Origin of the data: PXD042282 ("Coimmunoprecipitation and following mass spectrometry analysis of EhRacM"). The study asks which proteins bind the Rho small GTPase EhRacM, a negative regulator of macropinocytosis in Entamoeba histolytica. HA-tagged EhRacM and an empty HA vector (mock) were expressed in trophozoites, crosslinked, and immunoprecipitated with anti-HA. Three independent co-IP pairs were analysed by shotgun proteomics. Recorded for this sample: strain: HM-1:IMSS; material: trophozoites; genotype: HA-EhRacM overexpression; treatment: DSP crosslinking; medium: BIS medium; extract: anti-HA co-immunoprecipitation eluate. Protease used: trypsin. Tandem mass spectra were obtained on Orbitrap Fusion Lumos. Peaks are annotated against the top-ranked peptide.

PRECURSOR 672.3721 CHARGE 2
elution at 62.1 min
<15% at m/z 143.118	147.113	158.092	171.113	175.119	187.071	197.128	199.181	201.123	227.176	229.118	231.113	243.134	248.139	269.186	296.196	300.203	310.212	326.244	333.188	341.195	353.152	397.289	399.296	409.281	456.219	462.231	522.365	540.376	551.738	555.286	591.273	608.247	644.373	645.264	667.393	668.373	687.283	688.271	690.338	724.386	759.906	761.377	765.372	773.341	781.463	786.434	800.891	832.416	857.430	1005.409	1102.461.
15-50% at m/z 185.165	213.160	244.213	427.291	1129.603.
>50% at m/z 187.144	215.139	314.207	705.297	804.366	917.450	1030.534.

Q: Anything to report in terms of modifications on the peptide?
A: Yes: carbamidomethylation on C9.

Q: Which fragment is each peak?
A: 175.119 = y1 +R, 608.247 = y5, 705.297 = y6 +P, 353.152 = y6^2+, 804.366 = y7 +V, 917.450 = y8 +I, 1030.534 = y9 +I, 1129.603 = y10 +V, 215.139 = b2 +TI, 314.207 = b3 +V, 427.291 = b4 +I, 540.376 = b5 +I, 158.092 = y1-NH3, 687.283 = y6-H2O, 688.271 = y6-NH3, 197.128 = b2-H2O, 296.196 = b3-H2O, 409.281 = b4-H2O, 522.365 = b5-H2O, 187.144 = a2, 399.296 = a4, 185.165 = IV-CO internal, 187.071 = GE internal, 199.181 = II-CO internal, 213.160 = IV internal, 227.176 = II internal, 310.212 = IVP internal, 326.244 = IVI internal

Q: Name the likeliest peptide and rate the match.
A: TIVIIVPSC(cam)GER
Confidence in the match: 99%

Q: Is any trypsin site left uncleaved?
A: Count: 0.

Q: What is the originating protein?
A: Cysteine synthase A, putative (EHI_160930, A0A8U0WQ22), residues 301 to 312 (not unique: other genes encoding it, 2).

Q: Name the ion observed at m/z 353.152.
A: m/z 353.152 corresponds to y6^2+, i.e. the last 6 residues (PSCGER), charge 2+.